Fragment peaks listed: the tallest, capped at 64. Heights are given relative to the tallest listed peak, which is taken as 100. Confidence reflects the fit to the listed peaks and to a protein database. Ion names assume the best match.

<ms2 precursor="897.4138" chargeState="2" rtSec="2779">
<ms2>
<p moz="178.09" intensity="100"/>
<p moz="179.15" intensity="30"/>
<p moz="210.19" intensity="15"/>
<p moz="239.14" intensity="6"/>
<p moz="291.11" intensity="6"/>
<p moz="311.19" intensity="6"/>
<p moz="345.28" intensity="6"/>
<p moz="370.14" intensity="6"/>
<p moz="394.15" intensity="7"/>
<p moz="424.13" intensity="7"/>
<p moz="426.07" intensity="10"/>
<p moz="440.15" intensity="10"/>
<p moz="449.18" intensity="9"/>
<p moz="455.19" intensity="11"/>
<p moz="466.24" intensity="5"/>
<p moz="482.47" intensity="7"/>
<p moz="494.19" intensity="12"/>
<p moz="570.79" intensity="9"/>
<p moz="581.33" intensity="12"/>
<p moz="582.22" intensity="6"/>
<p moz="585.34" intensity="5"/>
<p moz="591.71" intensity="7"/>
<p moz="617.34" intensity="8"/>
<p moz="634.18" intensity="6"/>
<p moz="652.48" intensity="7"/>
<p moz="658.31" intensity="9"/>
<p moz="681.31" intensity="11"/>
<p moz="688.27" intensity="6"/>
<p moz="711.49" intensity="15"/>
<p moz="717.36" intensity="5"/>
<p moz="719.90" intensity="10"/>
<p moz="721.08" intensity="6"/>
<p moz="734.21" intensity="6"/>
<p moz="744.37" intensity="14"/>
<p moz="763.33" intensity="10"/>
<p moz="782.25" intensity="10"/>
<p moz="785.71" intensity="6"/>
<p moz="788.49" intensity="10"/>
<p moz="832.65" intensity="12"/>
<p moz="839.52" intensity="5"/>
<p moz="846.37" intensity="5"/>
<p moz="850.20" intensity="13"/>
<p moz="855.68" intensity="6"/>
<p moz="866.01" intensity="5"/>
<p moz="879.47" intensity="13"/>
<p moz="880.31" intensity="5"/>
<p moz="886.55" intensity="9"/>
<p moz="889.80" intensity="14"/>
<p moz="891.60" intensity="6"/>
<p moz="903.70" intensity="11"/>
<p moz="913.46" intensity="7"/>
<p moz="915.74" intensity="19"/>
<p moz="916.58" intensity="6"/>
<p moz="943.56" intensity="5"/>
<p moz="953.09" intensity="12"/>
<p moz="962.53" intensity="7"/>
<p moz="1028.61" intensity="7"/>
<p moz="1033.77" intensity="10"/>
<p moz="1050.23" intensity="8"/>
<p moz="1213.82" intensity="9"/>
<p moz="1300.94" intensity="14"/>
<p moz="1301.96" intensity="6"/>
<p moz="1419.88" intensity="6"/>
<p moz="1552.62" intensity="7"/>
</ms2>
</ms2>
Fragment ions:
b5: 494.19
b6: 581.33
b6 M+1: 582.22
b7: 744.37
y8: 832.65
y9-NH3: 886.55
b8: 891.60
y9: 903.70
b9: 962.53
b10: 1033.77
y11: 1213.82
y12: 1300.94
y12 M+1: 1301.96
y13-H2O: 1419.88
Leading candidate: AAVDHSYFAAAQDTGNR
ID confidence: high
Could also be: -
Theoretical neutral mass: 1792.8129 Da | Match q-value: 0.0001 | Protein: Uncharacterized protein (DR_1768, Q9RTJ4) | Position in protein: 38-54 | Species: Deinococcus radiodurans | Neutral mass: 1792.813 Da

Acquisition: Sample source (organism): Deinococcus radiodurans R1 = ATCC 13939 = DSM 20539. The proteins had been digested by trypsin. Fragmentation type: HCD. MS2 resolution: low (0.5 m/z tolerance).